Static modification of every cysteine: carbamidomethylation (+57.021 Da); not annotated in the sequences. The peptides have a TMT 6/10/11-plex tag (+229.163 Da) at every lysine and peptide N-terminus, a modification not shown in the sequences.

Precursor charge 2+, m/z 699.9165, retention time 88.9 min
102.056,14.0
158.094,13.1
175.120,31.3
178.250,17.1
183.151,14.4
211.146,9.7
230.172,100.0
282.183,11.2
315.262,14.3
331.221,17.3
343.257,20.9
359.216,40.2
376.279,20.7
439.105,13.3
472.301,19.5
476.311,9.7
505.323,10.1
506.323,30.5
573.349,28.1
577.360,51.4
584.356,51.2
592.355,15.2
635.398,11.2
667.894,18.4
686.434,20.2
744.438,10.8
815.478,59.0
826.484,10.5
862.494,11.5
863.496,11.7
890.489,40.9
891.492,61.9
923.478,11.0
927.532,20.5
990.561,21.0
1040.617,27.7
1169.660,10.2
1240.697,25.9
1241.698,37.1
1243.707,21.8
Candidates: {"ELTLEPIAAGR": "99%"}
Modifications: only the fixed ones | Calculated monoisotopic mass: 1397.8081 Da | Mass error: +7.4 ppm | Matched intensity: 47% | Cleavages seen: 6 of 10 | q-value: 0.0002 | Taxon: Desulfitobacterium hafniense
Identified fragments:
ion	m/z
imm E	102.056
y1-NH3	158.094
y1	175.120
whole tag	230.172
int PIA	282.183
a1	331.221
b1	359.216
b2	472.301
b3	573.349
y6	584.356
b4	686.434
b5	815.478
y8	826.484
y9	927.532
y10	1040.617

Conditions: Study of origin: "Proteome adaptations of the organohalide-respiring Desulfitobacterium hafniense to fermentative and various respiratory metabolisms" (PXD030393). Biological source: Desulfitobacterium hafniense DCB-2. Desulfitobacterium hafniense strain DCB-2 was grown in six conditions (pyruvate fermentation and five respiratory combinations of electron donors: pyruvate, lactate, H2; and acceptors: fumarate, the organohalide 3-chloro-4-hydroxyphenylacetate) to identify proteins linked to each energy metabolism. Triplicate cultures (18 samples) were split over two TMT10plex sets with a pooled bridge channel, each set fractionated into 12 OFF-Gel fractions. The sample: strain: DCB-2; material: cells; extract: OFF-Gel peptide fraction; fraction: 01. The digest was prepared with trypsin. How were the spectra acquired? On Orbitrap Fusion Lumos, using HCD.